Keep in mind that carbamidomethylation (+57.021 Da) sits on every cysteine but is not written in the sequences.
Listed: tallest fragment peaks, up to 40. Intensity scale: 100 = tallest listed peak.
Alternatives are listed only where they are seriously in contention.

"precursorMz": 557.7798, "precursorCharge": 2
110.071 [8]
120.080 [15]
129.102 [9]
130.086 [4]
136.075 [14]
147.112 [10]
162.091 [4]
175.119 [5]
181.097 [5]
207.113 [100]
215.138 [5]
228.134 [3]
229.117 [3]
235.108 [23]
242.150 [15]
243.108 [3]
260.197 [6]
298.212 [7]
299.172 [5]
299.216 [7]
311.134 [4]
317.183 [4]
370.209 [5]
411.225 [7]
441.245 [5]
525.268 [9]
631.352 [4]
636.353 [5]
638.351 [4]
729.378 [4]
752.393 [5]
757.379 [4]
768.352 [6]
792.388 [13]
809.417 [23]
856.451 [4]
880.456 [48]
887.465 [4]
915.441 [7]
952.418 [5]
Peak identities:
m/z 147.11: y(1) +K
m/z 411.23: y(3) +TY
m/z 525.27: y(4) +N
m/z 638.35: y(5) +L
m/z 752.39: y(6) +N
m/z 809.42: y(7) +G
m/z 880.46: y(8) +A
m/z 235.11: b(2) +SF
m/z 129.10: y(1)-H2O
m/z 130.09: y(1)-NH3
m/z 792.39: y(7)-NH3
m/z 207.11: a(2)
m/z 228.13: internal-NL
m/z 243.11: internal-AGN
m/z 120.08: F immonium
m/z 136.08: Y immonium
Matches:
#1 SFAGNLNTYK, 99%
PTMs: none
Molecular formula: C50H75N13O16
Error: -0.4 ppm
Share of listed intensity explained: 69%
Backbone bonds with an ion: 7 of 9
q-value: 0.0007
Protein match: ATP-dependent 6-phosphofructokinase, platelet type (PFKP, Q01813)
Position in protein: 386-395
Organism: Homo sapiens

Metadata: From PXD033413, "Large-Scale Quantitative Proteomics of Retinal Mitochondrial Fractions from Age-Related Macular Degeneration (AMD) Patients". The specimen is from Homo sapiens. Sample details: material: retinal pigment epithelium, organelle-enriched fraction; clinical group: early AMD (Minnesota Grading System stage 2). For digestion, trypsin was used. For these measurements the instrument was Orbitrap Fusion Lumos.